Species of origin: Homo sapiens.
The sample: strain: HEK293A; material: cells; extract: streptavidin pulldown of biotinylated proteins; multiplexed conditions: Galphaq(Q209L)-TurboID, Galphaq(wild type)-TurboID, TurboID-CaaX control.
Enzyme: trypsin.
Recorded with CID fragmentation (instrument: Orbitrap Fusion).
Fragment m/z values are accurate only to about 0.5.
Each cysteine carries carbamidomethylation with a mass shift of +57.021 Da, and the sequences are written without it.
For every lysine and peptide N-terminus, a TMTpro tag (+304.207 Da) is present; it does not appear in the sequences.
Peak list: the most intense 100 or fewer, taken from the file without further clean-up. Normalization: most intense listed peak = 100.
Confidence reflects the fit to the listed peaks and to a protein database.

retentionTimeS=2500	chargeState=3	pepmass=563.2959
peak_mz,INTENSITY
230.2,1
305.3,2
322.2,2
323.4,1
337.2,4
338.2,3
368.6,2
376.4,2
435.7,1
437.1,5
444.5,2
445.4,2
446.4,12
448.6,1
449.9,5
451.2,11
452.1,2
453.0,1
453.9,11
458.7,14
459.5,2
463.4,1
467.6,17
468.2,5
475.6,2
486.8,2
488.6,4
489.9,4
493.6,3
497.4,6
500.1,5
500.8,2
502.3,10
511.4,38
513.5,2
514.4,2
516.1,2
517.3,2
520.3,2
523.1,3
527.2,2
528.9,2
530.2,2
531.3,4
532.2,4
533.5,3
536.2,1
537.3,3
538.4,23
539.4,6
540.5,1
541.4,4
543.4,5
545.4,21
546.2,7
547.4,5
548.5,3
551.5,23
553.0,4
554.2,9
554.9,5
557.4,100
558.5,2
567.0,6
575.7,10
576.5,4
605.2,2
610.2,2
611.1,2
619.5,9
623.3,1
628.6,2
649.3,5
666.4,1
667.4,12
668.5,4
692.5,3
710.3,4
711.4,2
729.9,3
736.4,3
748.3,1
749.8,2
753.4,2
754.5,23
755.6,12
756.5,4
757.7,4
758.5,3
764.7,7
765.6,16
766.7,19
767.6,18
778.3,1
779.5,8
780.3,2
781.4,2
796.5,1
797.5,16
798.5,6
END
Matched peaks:
538.4,y2
667.4,y3
754.5,y4
446.4,y5++
710.3,b5
797.5,b6
511.4,b8++
575.7,b9++
619.5,b10++
736.4,y4-H2O
458.7,b7-H2O++
502.3,b8-H2O++
557.4,precursor-H2O+++
539.4,y2 13C
668.5,y3 13C
711.4,b5 13C
755.6,y4 13C
798.5,b6 13C
Likeliest peptide: SSGSSSHSESK (99%)
Formula: C56[13C]14H116N16[15N]4O27 | Mass error: -0.7 ppm | Explained intensity: 46% | Backbone bonds with an ion: 6 of 10 | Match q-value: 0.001 | Species: Homo sapiens | Observed mass: 1686.866 Da | Residues the ladder does not order: S1-S5